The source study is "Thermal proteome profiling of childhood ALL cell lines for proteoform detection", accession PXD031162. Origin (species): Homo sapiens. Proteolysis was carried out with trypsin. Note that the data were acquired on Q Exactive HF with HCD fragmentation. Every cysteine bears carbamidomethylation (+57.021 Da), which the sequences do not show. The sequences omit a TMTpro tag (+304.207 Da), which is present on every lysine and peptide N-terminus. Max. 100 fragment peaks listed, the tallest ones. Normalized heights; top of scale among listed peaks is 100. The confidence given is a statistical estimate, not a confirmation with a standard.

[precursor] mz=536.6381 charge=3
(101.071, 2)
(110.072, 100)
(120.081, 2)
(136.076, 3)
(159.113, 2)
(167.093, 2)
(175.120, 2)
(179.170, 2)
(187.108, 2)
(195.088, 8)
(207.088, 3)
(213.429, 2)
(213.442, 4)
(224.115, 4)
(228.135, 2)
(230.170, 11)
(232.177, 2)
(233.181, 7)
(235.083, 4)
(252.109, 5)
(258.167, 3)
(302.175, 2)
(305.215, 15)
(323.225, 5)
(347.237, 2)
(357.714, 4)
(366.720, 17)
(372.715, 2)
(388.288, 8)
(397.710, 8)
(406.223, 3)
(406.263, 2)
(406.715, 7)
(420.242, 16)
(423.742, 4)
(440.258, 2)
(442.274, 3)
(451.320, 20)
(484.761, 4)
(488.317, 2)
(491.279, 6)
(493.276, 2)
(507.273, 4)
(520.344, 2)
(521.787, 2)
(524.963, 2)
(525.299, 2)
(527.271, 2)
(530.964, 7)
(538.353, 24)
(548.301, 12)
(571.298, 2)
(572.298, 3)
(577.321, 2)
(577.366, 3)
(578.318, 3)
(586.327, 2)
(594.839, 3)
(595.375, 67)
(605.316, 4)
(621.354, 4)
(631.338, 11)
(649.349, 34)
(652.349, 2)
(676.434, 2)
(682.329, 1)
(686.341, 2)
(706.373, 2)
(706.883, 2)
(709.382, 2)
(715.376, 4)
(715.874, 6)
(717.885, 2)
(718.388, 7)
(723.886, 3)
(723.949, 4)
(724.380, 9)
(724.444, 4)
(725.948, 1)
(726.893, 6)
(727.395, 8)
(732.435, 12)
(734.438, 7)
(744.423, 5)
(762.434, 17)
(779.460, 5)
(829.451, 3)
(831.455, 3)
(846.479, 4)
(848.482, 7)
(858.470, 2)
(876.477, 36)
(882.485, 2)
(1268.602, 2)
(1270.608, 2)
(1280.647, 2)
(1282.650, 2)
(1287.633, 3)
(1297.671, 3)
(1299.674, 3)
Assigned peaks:
110.07  imm. H
167.09  internal HG-CO
195.09  internal HG
224.12  internal NH-CO
228.14  internal LN
252.11  internal NH
305.22  cleaved tag
357.71  y4-H2O++
366.72  y4++
420.24  b1+
423.74  y5++
451.32  y1+
491.28  b2+
507.27  b7++
520.34  y2-H2O+
527.27  b8-NH3++
530.96  prec-NH3+++
538.35  y2+
548.30  b3+
577.37  y3-H2O+
586.33  y9-NH3++
594.84  y9++
595.38  y3+
621.35  a4+
631.34  b4-H2O+
649.35  b4+
732.44  y4+
734.44  a5+
744.42  b5-H2O+
762.43  b5+
829.45  y5-NH3+
846.48  y5+
848.48  a6+
858.47  b6-H2O+
876.48  b6+
Peptide candidates:
1. DAGTLNHGSK (prob. 0.99)
Chemical formula: C56[13C]14H116N16[15N]4O22; Calculated monoisotopic mass: 1606.8924 Da; Precursor error: +0.0 ppm; Cleavages seen: 9 of 9; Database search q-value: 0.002; Protein's organism: Homo sapiens; Precursor neutral mass: 1606.892 Da